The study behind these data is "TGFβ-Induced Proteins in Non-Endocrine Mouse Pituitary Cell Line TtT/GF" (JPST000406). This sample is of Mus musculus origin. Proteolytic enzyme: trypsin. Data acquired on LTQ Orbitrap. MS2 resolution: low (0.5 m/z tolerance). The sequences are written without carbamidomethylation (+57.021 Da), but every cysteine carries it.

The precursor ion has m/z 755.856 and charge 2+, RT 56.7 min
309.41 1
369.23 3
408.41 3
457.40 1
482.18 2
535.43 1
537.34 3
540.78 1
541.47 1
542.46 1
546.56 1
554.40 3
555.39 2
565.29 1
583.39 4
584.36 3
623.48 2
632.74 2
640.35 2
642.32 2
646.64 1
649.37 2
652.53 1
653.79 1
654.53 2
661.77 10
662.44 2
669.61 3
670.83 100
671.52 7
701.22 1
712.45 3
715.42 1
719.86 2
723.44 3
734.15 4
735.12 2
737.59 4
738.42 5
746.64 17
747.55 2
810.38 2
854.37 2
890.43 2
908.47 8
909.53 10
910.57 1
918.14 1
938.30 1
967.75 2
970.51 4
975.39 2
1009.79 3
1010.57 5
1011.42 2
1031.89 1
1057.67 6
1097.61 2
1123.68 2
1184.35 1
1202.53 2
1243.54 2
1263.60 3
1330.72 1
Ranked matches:
* GLPWSCSADEVQR[+6.0201] - very strong
Modifications: a heavy SILAC label on R13 | Explained intensity: 54% | Protein's organism: Mus musculus | Residues whose order the peaks leave open: G1-L2, P3-W4, A8-D9, Q12-R13
Interpreted peaks: 408.41 y3+ | 537.34 y4+ | 661.77 y11-H2O++ | 670.83 y11++ | 723.44 y6+ | 746.64 precursor-H2O++ | 810.38 y7+ | 970.51 y8+ | 1057.67 y9+ | 1202.53 b11+